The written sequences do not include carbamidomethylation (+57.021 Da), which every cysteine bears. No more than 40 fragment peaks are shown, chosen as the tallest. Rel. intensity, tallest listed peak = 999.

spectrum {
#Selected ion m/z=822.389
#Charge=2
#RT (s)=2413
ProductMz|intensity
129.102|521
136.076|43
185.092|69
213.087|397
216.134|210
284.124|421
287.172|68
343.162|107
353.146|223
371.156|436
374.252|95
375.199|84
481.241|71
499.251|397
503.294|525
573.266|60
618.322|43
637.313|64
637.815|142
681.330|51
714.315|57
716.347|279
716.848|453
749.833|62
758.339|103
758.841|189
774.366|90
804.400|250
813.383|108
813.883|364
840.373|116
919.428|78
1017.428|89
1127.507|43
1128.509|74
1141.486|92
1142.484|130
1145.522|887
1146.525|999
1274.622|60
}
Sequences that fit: {"PDASKPEDWDERAK": 0.99}
PTMs: none | Formula: C70H106N20O26 | Protein: Calreticulin (CALR, P27797) | Residues: 211-224 | Precursor neutral mass: 1642.763 Da
Annotated peaks:
374.252 y3 +RAK
503.294 y4 +E
618.322 y5 +D
804.400 y6 +W
919.428 y7 +D
1145.522 y9 +PE
573.266 y9²⁺
637.313 y10²⁺ +K
716.347 y12²⁺ +AS
213.087 b2 +PD
284.124 b3 +A
371.156 b4 +S
499.251 b5 +K
840.373 b8 +PED
1141.486 b10 +WD
129.102 y1-H2O
1127.507 y9-H2O
353.146 b4-H2O
481.241 b5-H2O
185.092 a2
343.162 a4
813.383 precursor-H2O²⁺
216.134 int SK
287.172 int ASK
716.848 y12²⁺ iso1
1142.484 b10 iso1
1146.525 y9 iso1

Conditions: The sample derives from Homo sapiens. Method used for fragmentation: HCD.